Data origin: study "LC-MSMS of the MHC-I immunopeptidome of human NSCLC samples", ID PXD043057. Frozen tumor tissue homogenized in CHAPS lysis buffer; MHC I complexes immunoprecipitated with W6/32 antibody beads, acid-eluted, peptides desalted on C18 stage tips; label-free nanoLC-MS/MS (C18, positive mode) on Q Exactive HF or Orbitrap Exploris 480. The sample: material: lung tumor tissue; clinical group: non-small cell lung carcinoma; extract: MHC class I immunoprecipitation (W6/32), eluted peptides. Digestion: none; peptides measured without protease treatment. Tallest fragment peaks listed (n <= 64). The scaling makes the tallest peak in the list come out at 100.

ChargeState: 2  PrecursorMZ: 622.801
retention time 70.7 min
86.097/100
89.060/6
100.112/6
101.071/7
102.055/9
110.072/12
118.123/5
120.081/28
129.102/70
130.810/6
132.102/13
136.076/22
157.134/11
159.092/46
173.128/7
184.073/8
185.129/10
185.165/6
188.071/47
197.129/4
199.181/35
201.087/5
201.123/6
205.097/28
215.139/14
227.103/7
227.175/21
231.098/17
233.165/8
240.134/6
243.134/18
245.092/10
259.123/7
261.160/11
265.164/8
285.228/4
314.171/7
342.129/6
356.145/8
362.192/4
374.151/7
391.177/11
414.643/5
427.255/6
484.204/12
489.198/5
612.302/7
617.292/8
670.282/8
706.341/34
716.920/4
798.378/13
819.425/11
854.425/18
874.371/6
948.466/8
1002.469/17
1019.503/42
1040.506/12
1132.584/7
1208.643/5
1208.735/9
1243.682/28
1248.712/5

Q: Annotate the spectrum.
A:
86.097,imm L/I
101.071,imm Q
102.055,imm E
159.092,imm W
205.097,y1
215.139,a2
243.134,b2
356.145,int PEE
391.177,y2
484.204,int PEEQ
670.282,int PEEQW
854.425,b7
874.371,y6
1002.469,y7
1040.506,b8

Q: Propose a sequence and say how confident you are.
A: IEKPEEQWW
Confidence: secure, 99%
Not ruled out: none found